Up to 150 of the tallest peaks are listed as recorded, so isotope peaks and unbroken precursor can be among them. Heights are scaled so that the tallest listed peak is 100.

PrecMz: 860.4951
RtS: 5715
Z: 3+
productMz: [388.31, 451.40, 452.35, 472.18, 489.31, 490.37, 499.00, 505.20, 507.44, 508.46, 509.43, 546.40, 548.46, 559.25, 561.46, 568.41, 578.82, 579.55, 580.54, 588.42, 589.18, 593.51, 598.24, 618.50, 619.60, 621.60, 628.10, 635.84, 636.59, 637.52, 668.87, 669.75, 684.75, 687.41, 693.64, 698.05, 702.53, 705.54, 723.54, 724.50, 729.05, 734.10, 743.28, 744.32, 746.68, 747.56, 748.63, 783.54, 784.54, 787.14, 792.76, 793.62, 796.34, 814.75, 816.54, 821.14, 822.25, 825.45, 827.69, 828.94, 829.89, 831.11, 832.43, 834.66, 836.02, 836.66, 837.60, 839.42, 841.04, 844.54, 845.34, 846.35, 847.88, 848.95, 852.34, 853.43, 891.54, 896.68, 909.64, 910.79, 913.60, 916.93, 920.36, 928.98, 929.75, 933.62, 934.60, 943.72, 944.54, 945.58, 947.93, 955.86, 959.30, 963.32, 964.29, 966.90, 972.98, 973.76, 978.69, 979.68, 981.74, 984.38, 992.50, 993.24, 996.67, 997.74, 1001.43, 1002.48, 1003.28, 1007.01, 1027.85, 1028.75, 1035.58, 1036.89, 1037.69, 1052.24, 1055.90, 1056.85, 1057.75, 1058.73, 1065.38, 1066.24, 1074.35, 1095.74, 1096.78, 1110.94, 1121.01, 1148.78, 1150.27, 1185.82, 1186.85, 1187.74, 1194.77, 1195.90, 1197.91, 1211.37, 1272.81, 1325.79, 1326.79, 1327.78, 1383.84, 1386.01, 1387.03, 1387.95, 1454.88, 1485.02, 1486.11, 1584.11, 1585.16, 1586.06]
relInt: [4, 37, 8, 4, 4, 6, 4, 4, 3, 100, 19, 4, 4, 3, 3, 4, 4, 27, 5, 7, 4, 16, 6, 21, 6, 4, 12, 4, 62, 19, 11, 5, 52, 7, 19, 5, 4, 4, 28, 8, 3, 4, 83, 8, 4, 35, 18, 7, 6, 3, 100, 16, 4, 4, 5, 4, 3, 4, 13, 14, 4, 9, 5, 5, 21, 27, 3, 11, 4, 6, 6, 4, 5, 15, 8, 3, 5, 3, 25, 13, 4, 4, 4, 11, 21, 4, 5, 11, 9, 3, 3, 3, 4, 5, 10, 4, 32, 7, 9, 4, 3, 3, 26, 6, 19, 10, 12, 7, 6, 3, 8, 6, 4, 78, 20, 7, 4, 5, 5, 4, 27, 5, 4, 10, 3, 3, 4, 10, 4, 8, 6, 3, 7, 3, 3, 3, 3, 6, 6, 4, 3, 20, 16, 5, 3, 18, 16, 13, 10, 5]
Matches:
1. [TMTpro]-SLIEPVNQSIVVSGESGAGK[TMTpro] 0.99
Formula: C100[13C]14H193N25[15N]4O37; Theoretical neutral mass: 2578.4463 Da; Explained intensity: 63%; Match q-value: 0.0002; Order not shown by the fragments: S1-I3, N7-Q8, G14-E15
Assigned peaks:
451.40 → y1+
452.35 → y1+ isotope
508.46 → y2+
509.43 → y2+ isotope
561.46 → y3-H2O+
579.55 → y3+
580.54 → y3+ isotope
593.51 → b8++
618.50 → b3+
636.59 → y4+
637.52 → y4+ isotope
684.75 → b10-H2O++
693.64 → b10++
698.05 → y12++
705.54 → y5-H2O+
723.54 → y5+
724.50 → y5+ isotope
743.28 → b11++
747.56 → b4+
748.63 → b4+ isotope
792.76 → b12++
836.02 → b13++
844.54 → b5+
909.64 → y7+
910.79 → y7+ isotope
943.72 → b6+
972.98 → b16++
978.69 → y8-H2O+
981.74 → y17++
996.67 → y8+
997.74 → y8+ isotope
1001.43 → b17++
1027.85 → b18-H2O++
1036.89 → b18++
1065.38 → b19++
1095.74 → y9+
1096.78 → y9+ isotope
1185.82 → b8+
1186.85 → b8+ isotope
1194.77 → y10+
1195.90 → y10+ isotope
1272.81 → b9+
1386.01 → b10+
1387.03 → b10+ isotope
1485.02 → b11+
1486.11 → b11+ isotope
1584.11 → b12+
1585.16 → b12+ isotope

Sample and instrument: The sample was obtained from Homo sapiens. Experimental condition: strain: Ramos; material: cells. Protease used: trypsin. For these spectra the fragmentation method was CID. Low-resolution MS/MS; allow 0.5 m/z on fragment masses.